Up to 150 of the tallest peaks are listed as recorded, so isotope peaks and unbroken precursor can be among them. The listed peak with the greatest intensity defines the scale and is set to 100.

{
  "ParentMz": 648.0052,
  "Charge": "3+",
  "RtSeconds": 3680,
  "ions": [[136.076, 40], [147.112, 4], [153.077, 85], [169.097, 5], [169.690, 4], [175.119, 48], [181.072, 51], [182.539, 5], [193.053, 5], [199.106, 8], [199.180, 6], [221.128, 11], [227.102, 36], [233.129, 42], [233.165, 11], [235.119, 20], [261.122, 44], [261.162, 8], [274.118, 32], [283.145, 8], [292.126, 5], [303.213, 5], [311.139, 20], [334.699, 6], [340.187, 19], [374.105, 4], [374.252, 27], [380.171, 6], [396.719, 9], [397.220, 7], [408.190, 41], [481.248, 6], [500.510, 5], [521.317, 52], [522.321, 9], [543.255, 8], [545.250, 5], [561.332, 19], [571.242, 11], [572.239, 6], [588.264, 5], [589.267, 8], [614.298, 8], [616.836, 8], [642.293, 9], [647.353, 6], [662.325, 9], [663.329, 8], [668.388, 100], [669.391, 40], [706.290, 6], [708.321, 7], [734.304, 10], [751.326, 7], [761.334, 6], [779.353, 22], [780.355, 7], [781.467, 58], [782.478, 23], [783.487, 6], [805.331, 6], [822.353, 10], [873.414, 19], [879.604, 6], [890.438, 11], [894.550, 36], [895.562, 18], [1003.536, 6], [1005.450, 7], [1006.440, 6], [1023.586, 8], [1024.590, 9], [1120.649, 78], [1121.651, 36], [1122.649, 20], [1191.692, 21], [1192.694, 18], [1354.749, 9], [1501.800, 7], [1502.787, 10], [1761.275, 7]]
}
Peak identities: 175.119 = y1, 303.213 = y2, 374.252 = y3, 521.317 = y4, 261.162 = y4^2, 668.388 = y5, 334.699 = y5^2, 781.467 = y6, 894.550 = y7, 1023.586 = y8, 1120.649 = y9, 1191.692 = y10, 1354.749 = y11, 1501.800 = y12, 181.072 = b1, 588.264 = b4, 751.326 = b5, 822.353 = b6, 153.077 = a1, 169.097 = internal AP, 199.106 = internal PE-CO, 227.102 = internal PE, 233.129 = internal PY-CO, 261.122 = internal PY, 283.145 = internal YF-CO, 311.139 = internal YF, 340.187 = internal PEL, 408.190 = internal PYF, 642.293 = internal PYFYA, 136.076 = immonium Y, 522.321 = y4 iso1, 669.391 = y5 iso1, 1024.590 = y8 iso1, 1121.651 = y9 iso1, 1122.649 = y9 iso2, 1192.694 = y10 iso1
Interpretation: [Carbamyl]-HPYFYAPELLFFAKR (near certain)
Calculated monoisotopic mass: 1940.9937 Da; Error: +0.0 ppm; Matched intensity: 71%; Bond coverage: 13 of 14

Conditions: Derived from Homo sapiens. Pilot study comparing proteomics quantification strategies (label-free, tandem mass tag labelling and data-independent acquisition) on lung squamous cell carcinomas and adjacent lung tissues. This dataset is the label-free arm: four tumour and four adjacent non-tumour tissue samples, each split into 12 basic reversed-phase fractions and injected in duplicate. Protein cleavage by trypsin. The fragmentation method was HCD.